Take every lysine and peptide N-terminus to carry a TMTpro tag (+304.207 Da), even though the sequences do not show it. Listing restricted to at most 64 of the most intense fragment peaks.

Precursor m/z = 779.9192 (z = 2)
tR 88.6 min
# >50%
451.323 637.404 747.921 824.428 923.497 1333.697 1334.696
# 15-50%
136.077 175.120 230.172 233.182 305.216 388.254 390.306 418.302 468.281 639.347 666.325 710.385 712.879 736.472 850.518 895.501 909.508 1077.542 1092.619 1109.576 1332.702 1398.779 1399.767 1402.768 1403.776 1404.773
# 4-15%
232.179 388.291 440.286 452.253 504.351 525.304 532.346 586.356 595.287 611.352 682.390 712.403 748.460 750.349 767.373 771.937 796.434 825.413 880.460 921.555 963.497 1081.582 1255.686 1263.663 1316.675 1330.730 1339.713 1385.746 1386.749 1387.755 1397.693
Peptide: INM[Oxidation]LTAGYAER 90%
Theoretical neutral mass: 1557.8146 Da; Matched intensity: 23%; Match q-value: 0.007; Source protein: Connector enhancer of kinase suppressor of ras 2 (Cnksr2, Q80YA9); Location: 664-674; Order not shown by the fragments: G7-A9
Explained peaks: 136.077 (imm(Y)) | 175.120 (y1) | 305.216 (tag ion) | 390.306 (a1) | 418.302 (b1) | 504.351 (a2) | 532.346 (b2) | 595.287 (y5) | 666.325 (y6) | 747.921 (p-CH4SO²⁺) | 750.349 (y7-NH3) | 767.373 (y7) | 880.460 (y8) | 963.497 (y9-CH4SO) | 1077.542 (y10-CH4SO) | 1255.686 (b9)

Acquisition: The sample is from Mus musculus. Recorded for this sample: run type: fraction series; material: hippocampus; fraction: 13. The digestion used trypsin. Instrument: Orbitrap Exploris 480; fragmentation: HCD.